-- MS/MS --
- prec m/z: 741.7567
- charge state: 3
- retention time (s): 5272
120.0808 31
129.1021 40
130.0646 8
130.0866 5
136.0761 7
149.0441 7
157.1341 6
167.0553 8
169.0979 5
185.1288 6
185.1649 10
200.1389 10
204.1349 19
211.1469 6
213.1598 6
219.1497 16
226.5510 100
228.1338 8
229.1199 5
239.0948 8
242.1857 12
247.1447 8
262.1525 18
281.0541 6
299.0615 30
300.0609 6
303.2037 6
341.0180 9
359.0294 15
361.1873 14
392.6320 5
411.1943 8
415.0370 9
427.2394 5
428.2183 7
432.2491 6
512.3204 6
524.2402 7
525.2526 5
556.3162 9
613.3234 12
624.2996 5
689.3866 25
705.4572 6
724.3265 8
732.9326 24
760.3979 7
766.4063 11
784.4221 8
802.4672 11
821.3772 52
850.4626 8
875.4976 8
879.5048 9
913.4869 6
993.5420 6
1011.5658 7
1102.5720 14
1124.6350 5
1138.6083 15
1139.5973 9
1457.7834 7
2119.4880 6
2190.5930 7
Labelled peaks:
- y2+, 204.13
- y6+, 556.32
- y7+, 613.32
- y8+, 760.40
- y15++, 732.93
- y18++, 875.50
- b2+, 247.14
- b3+, 361.19
- y1-H2O+, 129.10
- y1-NH3+, 130.09
- y12-H2O+, 1124.64
- a2+, 219.15
- immonium F, 120.08
Candidates, best first:
* FVNLGIDPPKGVLLFGPPGTGK | 90%
Mods: none; Formula: C106H167N25O27; Calculated mass: 2222.2463 Da; Precursor mass error: +0.9 ppm; Bond coverage: 8 of 21; Observed mass: 2222.248 Da; Residues whose order the peaks leave open: F1-V2, G5-D7, P8-L14, P17-T20, G21-K22
Another precursor seems to contribute: LATLGGAEALNLGDQIGSIEVGK [z=3] - b2+ 185.13, y3+ 303.20, y7+ 689.39, b9+ 784.42, y8+ 802.47, y11+ 1102.57

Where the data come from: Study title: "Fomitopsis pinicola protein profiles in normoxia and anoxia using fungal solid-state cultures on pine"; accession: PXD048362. Sample species: Fomitopsis pinicola. Proteolysis was carried out with trypsin. The spectra were recorded on Orbitrap Exploris 480.